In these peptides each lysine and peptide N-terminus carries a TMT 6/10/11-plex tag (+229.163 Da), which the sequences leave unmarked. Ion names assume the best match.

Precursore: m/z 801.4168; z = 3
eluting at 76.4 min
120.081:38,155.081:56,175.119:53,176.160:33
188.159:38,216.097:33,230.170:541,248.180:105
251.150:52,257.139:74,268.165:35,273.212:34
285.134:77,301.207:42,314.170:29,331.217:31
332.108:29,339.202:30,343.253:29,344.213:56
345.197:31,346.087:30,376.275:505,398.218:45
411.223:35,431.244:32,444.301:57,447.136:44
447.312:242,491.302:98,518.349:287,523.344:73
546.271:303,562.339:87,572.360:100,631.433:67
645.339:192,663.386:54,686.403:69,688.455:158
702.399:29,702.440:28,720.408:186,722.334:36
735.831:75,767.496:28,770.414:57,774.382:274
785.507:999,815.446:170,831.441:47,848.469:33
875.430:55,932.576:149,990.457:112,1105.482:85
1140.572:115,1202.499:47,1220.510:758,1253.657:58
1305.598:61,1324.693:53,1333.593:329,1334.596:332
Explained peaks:
376.275: y1
447.312: y2
518.349: y3
631.433: y4
688.455: y5
785.507: y6
932.576: y7
344.213: b1
431.244: b2
546.271: b3
645.339: b4
774.382: b5
875.430: b6
990.457: b7
1105.482: b8
1220.510: b9
1333.593: b10
735.831: b11++
1202.499: b9-H2O
1305.598: a10
155.081: internal-PG
251.150: internal-LH
257.139: internal-HF-CO
268.165: internal-PGI
285.134: internal-HF
332.108: internal-TDD
339.202: internal-PGIA
346.087: internal-DDD
398.218: internal-LHF
447.136: internal-TDDD
120.081: immonium F
230.170: tag ion
1334.596: b10 M+1
Peptide: NSDVETDDDLHFPGIAAK
P(correct): 0.99
Mods: only the fixed ones; Elemental formula: C99[13C]8H166N24[15N]2O36; Monoisotopic mass: 2401.2167 Da; Error: +4.9 ppm; Intensity explained: 77%; Bond coverage: 17 of 17; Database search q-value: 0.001; Protein's organism: Drosophila melanogaster; Neutral mass: 2401.229 Da

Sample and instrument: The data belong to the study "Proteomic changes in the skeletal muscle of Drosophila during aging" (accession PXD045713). Taxon: Drosophila melanogaster. The study asks how the skeletal muscle proteome of Drosophila changes with age, as part of work on the ubiquitin-conjugating enzyme UBE2D/eff in proteostasis. Thoraces from young (1-week) and old (8-week) male w1118 flies (5 biological replicates each) were TMT-labelled, pooled and fractionated, so every run holds all samples. Recorded for this sample: run type: fraction series; strain: w1118; material: thorax (skeletal muscle), male; mixed conditions: age 1 week and 8 weeks; fraction: 7. Protease: trypsin. Run on Orbitrap Fusion, fragmented with HCD.